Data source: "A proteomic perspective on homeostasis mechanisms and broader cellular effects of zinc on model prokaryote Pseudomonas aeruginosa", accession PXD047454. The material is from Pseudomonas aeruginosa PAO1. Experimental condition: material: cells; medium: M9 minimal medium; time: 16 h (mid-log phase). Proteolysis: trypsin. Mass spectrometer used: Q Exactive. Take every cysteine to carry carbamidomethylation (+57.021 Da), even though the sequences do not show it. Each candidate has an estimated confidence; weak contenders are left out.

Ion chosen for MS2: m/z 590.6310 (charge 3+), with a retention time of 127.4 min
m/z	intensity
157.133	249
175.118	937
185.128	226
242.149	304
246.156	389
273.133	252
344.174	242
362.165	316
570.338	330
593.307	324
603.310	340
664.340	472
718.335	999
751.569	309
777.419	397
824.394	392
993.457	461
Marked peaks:
175.118  y(1) +R
246.156  y(2) +A
603.310  y(5) +EVE
718.335  y(6) +D
993.457  y(8) +FQ
593.307  b(6)
664.340  b(7) +A
777.419  b(8) +L
157.133  internal-AI-CO
185.128  internal-AI
242.149  internal-GAL
Best hit: HVAIDGALFQDEVEAR
How sure: very likely
Other candidates: -
Chemical formula: C77H120N22O26
Calculated monoisotopic mass: 1768.8744 Da
Matched intensity: 73%
Bond coverage: 7 of 15
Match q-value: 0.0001
Measured neutral mass: 1768.871 Da